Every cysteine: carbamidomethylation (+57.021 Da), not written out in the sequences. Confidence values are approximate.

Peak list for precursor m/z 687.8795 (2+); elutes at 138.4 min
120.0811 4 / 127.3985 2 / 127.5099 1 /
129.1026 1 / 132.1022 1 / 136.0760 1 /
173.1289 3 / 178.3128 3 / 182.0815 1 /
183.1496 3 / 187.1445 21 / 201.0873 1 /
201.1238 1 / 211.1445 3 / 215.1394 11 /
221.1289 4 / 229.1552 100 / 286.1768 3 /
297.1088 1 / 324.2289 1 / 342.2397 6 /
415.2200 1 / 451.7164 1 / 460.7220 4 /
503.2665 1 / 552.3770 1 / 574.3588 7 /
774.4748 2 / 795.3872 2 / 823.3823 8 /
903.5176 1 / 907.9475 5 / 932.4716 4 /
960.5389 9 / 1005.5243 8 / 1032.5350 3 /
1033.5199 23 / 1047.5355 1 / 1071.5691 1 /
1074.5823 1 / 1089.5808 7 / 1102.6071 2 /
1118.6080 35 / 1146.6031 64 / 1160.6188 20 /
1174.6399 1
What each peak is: y1 at 132.10, internal TV-CO at 173.13, a2 at 187.14, internal AE at 201.09, internal TV at 201.12, y2-H2O at 211.14, b2 at 215.14, y2 at 229.16, b3 at 286.18, y3-H2O at 324.23, y3 at 342.24, b4 at 415.22, y5 at 552.38, a8 at 795.39, b8 at 823.38, y8 at 903.52, y9 at 960.54, a10 at 1005.52, b10 at 1033.52, y10-H2O at 1071.57, y10 at 1089.58, a11 at 1118.61, b11 at 1146.60, y11 at 1160.62
Putative IDs:
* TLAEGETVPILPL, carrying a sodium ion in place of a proton (+21.982 Da) at an undetermined site (90%)
Protein's organism: Homo sapiens

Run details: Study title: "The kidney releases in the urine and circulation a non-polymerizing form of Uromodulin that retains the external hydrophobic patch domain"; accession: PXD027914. Organism(s): Homo sapiens. Sample conditions: method: Orbitrap Fusion Lumos, chymotrypsin digest, EThcD. Enzymatic digestion was performed using chymotrypsin. Dissociation method: HCD.